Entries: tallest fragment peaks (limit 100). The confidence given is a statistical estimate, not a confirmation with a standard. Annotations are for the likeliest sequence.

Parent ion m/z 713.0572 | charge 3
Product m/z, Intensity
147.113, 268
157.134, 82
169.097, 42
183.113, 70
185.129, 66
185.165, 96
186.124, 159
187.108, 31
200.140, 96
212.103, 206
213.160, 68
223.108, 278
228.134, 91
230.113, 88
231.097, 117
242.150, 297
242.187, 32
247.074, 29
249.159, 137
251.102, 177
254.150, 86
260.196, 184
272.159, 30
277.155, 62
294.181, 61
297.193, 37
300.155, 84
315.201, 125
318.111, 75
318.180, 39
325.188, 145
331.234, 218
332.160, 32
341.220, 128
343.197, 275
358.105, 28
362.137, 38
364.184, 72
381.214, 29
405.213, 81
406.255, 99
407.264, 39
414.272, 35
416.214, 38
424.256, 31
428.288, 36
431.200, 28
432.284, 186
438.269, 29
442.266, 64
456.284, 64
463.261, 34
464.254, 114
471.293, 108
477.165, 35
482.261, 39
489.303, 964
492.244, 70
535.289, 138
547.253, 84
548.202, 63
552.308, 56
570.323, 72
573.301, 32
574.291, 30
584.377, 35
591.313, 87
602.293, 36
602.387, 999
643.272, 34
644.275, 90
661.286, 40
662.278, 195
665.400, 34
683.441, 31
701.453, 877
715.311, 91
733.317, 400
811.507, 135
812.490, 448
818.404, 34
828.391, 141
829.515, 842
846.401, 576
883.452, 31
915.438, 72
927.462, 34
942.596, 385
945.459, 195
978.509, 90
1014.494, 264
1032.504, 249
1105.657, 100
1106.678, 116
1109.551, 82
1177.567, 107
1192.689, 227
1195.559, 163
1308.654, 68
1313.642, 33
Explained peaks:
- y1, 147.11
- y2, 260.20
- y3, 331.23
- y4, 432.28
- y5, 489.30
- y6, 602.39
- y7, 701.45
- y8, 829.52
- y9, 942.60
- y10, 1105.66
- y11, 1192.69
- b2, 186.12
- b4, 416.21
- b5, 547.25
- b6, 662.28
- b7, 733.32
- b8, 846.40
- b9, 945.46
- b10, 1032.50
- b11, 1195.56
- b12, 1308.65
- y2-H2O, 242.19
- y4-H2O, 414.27
- y5-H2O, 471.29
- y6-H2O, 584.38
- y7-H2O, 683.44
- y8-H2O, 811.51
- y8-NH3, 812.49
- y8-H2O++, 406.26
- b2-NH3, 169.10
- b6-H2O, 644.28
- b7-H2O, 715.31
- b8-H2O, 828.39
- b9-H2O, 927.46
- b10-H2O, 1014.49
- b11-H2O, 1177.57
- a8, 818.40
- internal AL-CO, 157.13
- internal AL, 185.13
- internal LV-CO, 185.17
- internal VS, 187.11
- internal QV-CO, 200.14
- internal GTA-H2O, 212.10
- internal LV, 213.16
- internal SY-CO, 223.11
- internal QV, 228.13
- internal GTA, 230.11
- internal TE, 231.10
- internal LQ, 242.15
- internal MD, 247.07
- internal YL-CO, 249.16
- internal SY, 251.10
- internal LGT-H2O, 254.15
- internal LGT, 272.16
- internal YL, 277.16
- internal DAL, 300.16
- internal MDA, 318.11
- internal LQV, 341.22
- internal LGTA, 343.20
- internal TEM, 362.14
- internal SYL, 364.18
- internal YLQ, 405.21
- internal TEMD, 477.17
- internal SYLQ, 492.24
Peptide call: GKTEMDALVSYLQVLGTAIK - firm
Modifications: none; Elemental formula: C95H161N23O30S; Calculated mass: 2136.1500 Da; Matched intensity: 85%; Bonds covered: 17 of 19; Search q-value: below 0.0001; Measured neutral mass: 2136.150 Da; Order not shown by the fragments: G1-K2, T3-E4

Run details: Proteolytic enzyme: trypsin. Acquired on Q Exactive.